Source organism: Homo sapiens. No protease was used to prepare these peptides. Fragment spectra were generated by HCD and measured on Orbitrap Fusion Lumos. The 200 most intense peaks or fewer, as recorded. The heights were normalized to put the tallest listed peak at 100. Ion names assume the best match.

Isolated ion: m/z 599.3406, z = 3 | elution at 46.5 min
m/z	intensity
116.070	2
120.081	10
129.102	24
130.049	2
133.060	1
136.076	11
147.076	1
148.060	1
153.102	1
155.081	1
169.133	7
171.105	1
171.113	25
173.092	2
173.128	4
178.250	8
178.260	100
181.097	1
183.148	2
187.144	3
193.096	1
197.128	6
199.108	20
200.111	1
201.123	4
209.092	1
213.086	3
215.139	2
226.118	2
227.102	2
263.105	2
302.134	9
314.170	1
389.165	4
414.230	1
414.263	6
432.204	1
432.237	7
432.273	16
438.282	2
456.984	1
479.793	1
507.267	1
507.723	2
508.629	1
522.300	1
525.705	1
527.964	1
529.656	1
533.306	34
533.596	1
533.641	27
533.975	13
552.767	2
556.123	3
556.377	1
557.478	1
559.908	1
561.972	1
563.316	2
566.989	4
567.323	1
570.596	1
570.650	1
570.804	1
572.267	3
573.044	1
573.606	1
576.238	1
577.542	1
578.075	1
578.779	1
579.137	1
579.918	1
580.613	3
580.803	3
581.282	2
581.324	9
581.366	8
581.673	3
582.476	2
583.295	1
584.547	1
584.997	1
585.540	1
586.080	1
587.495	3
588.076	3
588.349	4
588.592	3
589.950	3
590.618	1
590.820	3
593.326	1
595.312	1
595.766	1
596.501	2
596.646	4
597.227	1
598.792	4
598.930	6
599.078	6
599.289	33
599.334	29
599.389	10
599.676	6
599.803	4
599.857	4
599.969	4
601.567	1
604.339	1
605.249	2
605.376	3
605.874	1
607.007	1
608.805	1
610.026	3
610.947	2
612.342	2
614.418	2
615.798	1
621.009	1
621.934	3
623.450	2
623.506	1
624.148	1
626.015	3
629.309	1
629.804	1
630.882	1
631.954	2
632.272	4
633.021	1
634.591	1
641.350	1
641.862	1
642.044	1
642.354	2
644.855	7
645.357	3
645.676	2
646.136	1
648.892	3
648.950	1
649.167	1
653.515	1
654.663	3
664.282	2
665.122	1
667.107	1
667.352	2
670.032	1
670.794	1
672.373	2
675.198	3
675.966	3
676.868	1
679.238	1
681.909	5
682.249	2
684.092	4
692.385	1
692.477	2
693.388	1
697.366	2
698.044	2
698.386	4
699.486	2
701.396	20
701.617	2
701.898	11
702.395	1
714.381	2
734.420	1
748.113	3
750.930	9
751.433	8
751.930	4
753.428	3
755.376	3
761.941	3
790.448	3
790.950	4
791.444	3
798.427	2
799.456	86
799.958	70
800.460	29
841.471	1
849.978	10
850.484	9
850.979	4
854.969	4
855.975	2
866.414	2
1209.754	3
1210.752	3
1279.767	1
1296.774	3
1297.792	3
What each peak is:
  171.113 a(2)
  181.097 b(2)-18
  199.108 b(2)
  200.111 b(2)+i
  302.134 y(3)
  389.165 y(4)
  414.230 y(8)-18(2+)
  533.306 y(14)(3+)
  533.641 y(14)(3+)+i
  533.975 y(14)(3+)+2i
  566.989 y(15)(3+)
  567.323 y(15)(3+)+i
  644.855 y(11)(2+)
  645.357 y(11)(2+)+i
  692.385 y(12)-18(2+)
  701.396 y(12)(2+)
  701.898 y(12)(2+)+i
  702.395 y(12)(2+)+2i
  750.930 y(13)(2+)
  751.433 y(13)(2+)+i
  751.930 y(13)(2+)+2i
  790.448 y(14)-18(2+)
  790.950 y(14)-17(2+)
  799.456 y(14)(2+)
  799.958 y(14)(2+)+i
  800.460 y(14)(2+)+2i
  841.471 y(15)-17(2+)
  849.978 y(15)(2+)
  850.484 y(15)(2+)+i
  850.979 y(15)(2+)+2i
Candidate: PTPVITWRKVTKSPEG
Certainty: confident
Modified residues: none; Chemical formula: C82H134N22O23; Cleavages seen: 7 of 15; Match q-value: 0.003; Source protein: Insulin-like growth factor-binding protein-like 1 (IGFBPL1, Q8WX77); Organism: Homo sapiens; Neutral mass: 1795.000 Da